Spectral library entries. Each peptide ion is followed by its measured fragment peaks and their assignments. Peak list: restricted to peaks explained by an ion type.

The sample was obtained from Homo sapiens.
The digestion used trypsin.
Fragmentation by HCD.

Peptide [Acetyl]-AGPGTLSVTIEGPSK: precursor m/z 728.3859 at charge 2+
129.102|17 (y_1-H2O)
130.086|9 (y_1-NH3)
147.112|18 (y_1)
153.066|42 (b_2-H2O)
155.081|12 (internal GP)
171.076|19 (b_2)
212.102|11 (internal GPG)
238.117|9 (internal PGT-H2O)
256.129|20 (internal PGT)
268.129|10 (b_3)
307.137|6 (b_4-H2O)
325.151|14 (b_4)
331.198|14 (y_3)
388.217|32 (y_4)
408.185|34 (b_5-H2O)
426.200|17 (b_5)
517.263|17 (y_5)
521.272|9 (b_6-H2O)
630.347|10 (y_6)
634.352|29 (y_13-H2O²⁺)
643.352|34 (y_13²⁺)
662.861|9 (y_14-H2O²⁺)
671.868|15 (y_14²⁺)
719.388|13 (precursor-H2O²⁺)
731.392|31 (y_7)
830.466|29 (y_8)
917.493|100 (y_9)
1030.577|67 (y_10)
1131.635|23 (y_11)
1170.640|6 (y_12-H2O)
1188.649|30 (y_12)
1267.697|15 (y_13-H2O)
1285.717|37 (y_13)
Est. probability: 99%

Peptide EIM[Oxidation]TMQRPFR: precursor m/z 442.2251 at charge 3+
120.082|6 (imm F)
158.093|4 (y_1-NH3)
175.121|21 (y_1)
215.141|26 (a_2)
225.124|5 (b_2-H2O)
343.696|5 (y_5-NH3²⁺)
352.206|23 (y_5²⁺)
372.160|13 (b_3-H2O)
402.215|4 (y_3-NH3)
409.218|20 (y_6-NH3²⁺)
417.727|49 (y_6²⁺)
419.243|23 (y_3)
459.246|31 (y_7-H2O²⁺)
468.252|99 (y_7²⁺)
509.771|100 (y_8-CH4SO²⁺)
532.764|14 (y_8-H2O²⁺)
541.770|43 (y_8²⁺)
686.377|16 (y_5-NH3)
Est. probability: 99%

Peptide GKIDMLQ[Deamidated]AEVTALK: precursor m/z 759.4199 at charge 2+
129.103|85 (y_1-H2O)
130.087|9 (y_1-NH3)
147.113|20 (y_1)
169.097|8 (b_2-NH3)
186.124|100 (b_2)
229.119|6 (internal ID)
242.187|4 (y_2-H2O)
247.075|4 (internal DM)
260.198|19 (y_2)
271.213|6 (a_3)
281.198|34 (b_3-H2O)
299.209|44 (b_3)
331.235|15 (y_3)
360.160|13 (internal IDM)
396.228|4 (b_4-H2O)
414.235|34 (b_4)
432.283|31 (y_4)
473.245|6 (internal IDML)
531.351|16 (y_5)
545.277|23 (b_5)
630.370|6 (a_6)
658.362|20 (b_6)
660.395|15 (y_6)
730.912|5 (y_13²⁺)
731.430|40 (y_7)
750.415|7 (precursor-H2O²⁺)
750.912|8 (precursor-NH3²⁺)
787.405|8 (b_7)
842.472|9 (y_8-H2O)
858.440|5 (b_8)
860.477|51 (y_8)
973.561|44 (y_9)
987.486|9 (b_9)
1086.548|8 (b_10)
1104.603|31 (y_10)
1187.600|5 (b_11)
1219.631|66 (y_11)
1240.617|5 (b_12-H2O)
1258.645|10 (b_12)
1332.716|41 (y_12)
1371.729|5 (b_13)
Est. probability: 99%

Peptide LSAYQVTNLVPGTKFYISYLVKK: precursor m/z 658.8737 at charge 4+
183.112|6 (b_2-H2O)
200.139|7 (internal QV-CO)
201.123|12 (b_2)
216.097|6 (internal TN)
228.134|6 (internal QV)
235.106|4 (internal AY)
275.207|17 (y_2)
292.128|11 (internal YQ)
329.179|6 (internal QVT)
364.187|4 (internal YIS)
374.276|5 (y_3)
384.225|5 (internal PGTK)
515.296|12 (y_13³⁺)
563.280|6 (b_5)
662.344|4 (b_6)
694.354|12 (internal PGTKFY)
737.452|15 (y_6)
745.385|5 (b_7-H2O)
763.940|4 (y_13-NH3²⁺)
772.444|100 (y_13²⁺)
821.981|11 (y_14²⁺)
850.546|5 (y_7)
859.426|6 (b_8-H2O)
860.423|13 (b_8-NH3)
877.436|25 (b_8)
972.520|5 (b_9-H2O)
990.523|17 (b_9)
1013.604|14 (y_8)
1170.619|14 (b_21-H2O²⁺)
1271.725|4 (y_10-NH3)
1543.873|13 (y_13)
Est. probability: 99%

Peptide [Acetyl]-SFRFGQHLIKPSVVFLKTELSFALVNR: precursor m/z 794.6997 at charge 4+
110.071|23 (imm H)
120.081|30 (imm F)
175.119|12 (y_1)
231.097|14 (internal TE)
242.186|16 (internal IK)
266.149|10 (internal PSV-H2O)
284.160|11 (internal PSV)
383.229|12 (internal PSVV)
388.229|12 (y_3)
451.716|85 (b_7²⁺)
501.314|21 (y_4)
508.258|69 (b_8²⁺)
530.299|8 (internal PSVVF)
564.800|32 (b_9²⁺)
572.351|34 (y_5)
628.847|27 (b_10²⁺)
639.362|14 (y_11²⁺)
643.382|9 (internal PSVVFL)
710.071|12 (b_18³⁺)
719.418|40 (y_6)
765.363|43 (b_6)
770.430|11 (b_13²⁺)
790.197|10 (precursor-H2O⁴⁺)
790.445|20 (precursor-NH3⁴⁺)
806.451|100 (y_7)
810.457|12 (y_14-NH3²⁺)
819.960|22 (b_14²⁺)
893.492|36 (b_15²⁺)
902.421|27 (b_7)
919.535|58 (y_8)
950.033|53 (b_16²⁺)
960.549|47 (y_17²⁺)
1015.502|20 (b_8)
1024.598|13 (y_18²⁺)
1048.581|42 (y_9)
1100.604|9 (a_9)
1128.595|37 (b_9)
1149.624|83 (y_10)
1256.692|13 (b_10)
1277.720|21 (y_11)
Est. probability: 99%

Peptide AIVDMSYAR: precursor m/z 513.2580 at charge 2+
136.076|4 (imm Y)
157.133|84 (a_2)
175.119|11 (y_1)
185.128|44 (b_2)
185.163|4 (internal IV-CO)
187.107|3 (internal VD-CO)
213.159|1 (internal IV)
215.102|6 (internal VD)
229.128|2 (y_2-NH3)
235.107|1 (internal YA)
246.154|2 (y_2)
284.195|2 (b_3)
334.106|1 (internal DMS)
346.142|1 (internal VDM)
392.190|2 (y_3-NH3)
399.224|1 (b_4)
409.220|8 (y_3)
479.222|2 (y_4-NH3)
496.251|22 (y_4)
627.291|58 (y_5)
725.288|2 (y_6-NH3)
742.317|73 (y_6)
823.379|3 (y_7-H2O)
841.385|100 (y_7)
Est. probability: 99%